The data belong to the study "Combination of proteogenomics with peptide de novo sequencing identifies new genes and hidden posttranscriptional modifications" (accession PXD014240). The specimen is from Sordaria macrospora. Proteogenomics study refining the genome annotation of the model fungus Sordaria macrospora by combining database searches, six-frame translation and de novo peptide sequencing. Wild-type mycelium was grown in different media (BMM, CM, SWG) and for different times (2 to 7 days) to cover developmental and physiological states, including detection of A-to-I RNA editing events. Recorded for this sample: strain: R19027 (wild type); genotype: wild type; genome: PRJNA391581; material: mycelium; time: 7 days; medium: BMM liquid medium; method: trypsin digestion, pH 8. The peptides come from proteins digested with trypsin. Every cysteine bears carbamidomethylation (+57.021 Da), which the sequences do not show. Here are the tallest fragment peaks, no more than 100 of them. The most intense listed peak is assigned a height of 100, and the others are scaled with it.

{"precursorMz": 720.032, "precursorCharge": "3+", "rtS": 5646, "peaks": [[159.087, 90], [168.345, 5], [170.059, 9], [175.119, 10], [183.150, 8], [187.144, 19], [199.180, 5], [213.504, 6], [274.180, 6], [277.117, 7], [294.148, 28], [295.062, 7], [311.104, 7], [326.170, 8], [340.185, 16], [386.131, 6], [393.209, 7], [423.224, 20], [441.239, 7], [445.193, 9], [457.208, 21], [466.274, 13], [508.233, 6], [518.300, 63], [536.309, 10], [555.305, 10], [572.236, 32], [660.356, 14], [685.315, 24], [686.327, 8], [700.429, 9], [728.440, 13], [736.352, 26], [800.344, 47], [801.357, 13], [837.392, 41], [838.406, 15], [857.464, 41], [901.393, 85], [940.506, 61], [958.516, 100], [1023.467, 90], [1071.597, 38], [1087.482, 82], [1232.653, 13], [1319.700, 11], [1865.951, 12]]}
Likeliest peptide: KFEIPLETIWTDIDYM(+15.99)K
Match confidence: almost certain, 99%
Modified residues: oxidation on M16; Chemical formula: C101H152N20O30S; Matched intensity: 72%; Bonds covered: 11 of 16; Protein match: alpha-glucosidase (SMACR_05780, A0A8S8ZEP9); Organism: Sordaria macrospora; Neutral mass: 2157.074 Da; Residues the ladder does not order: K1-I4, P5-L6, M16-K17
Peak annotations: [(294.148, "y2"), (457.208, "y3"), (572.236, "y4"), (685.315, "y5"), (800.344, "y6"), (901.393, "y7"), (1087.482, "y8"), (518.300, "b4"), (728.440, "b6"), (857.464, "b7"), (958.516, "b8"), (1071.597, "b9"), (536.309, "b9++"), (277.117, "y2-NH3"), (393.209, "y3-CH4SO"), (736.352, "y6-CH4SO"), (837.392, "y7-CH4SO"), (1023.467, "y8-CH4SO"), (940.506, "b8-H2O"), (311.104, "int YM(+15.99)"), (340.185, "int EIP"), (445.193, "int TDID")]